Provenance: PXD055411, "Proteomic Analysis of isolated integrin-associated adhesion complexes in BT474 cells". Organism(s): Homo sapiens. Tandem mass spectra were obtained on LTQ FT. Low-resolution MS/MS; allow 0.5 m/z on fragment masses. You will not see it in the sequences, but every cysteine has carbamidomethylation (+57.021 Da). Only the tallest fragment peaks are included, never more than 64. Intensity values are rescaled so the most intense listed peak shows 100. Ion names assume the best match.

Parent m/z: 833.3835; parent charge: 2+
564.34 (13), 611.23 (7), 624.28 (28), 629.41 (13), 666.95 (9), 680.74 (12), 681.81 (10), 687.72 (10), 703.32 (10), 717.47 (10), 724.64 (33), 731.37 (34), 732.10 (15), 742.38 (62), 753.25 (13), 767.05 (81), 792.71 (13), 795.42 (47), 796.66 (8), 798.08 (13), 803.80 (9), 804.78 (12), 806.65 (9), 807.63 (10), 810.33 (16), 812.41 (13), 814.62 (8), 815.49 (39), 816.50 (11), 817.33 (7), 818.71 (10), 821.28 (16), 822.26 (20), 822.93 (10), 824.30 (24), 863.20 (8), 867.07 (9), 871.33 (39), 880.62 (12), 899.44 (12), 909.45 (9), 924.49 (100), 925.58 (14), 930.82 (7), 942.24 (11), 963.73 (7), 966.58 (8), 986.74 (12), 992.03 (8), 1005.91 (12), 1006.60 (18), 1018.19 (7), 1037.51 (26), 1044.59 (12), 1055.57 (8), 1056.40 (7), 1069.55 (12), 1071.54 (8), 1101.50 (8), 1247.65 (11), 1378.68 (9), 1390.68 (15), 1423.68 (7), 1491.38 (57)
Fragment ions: 564.34: y4 | 795.42: y6 | 924.49: y7 | 1037.51: y8 | 1247.65: y10 | 624.28: y10(2+) | 629.41: b6 | 742.38: b7 | 871.33: b8 | 1378.68: b12 | 611.23: b6-H2O | 824.30: prec-H2O(2+) | 925.58: y7 M+1
Proposed sequence: (-17.03)-CSTSPLLEACEFLR
Probability correct: 99%
Runners-up: n/a
Elemental formula: C71H112N18O24S2
Cleavages seen: 6 of 13
Organism: Homo sapiens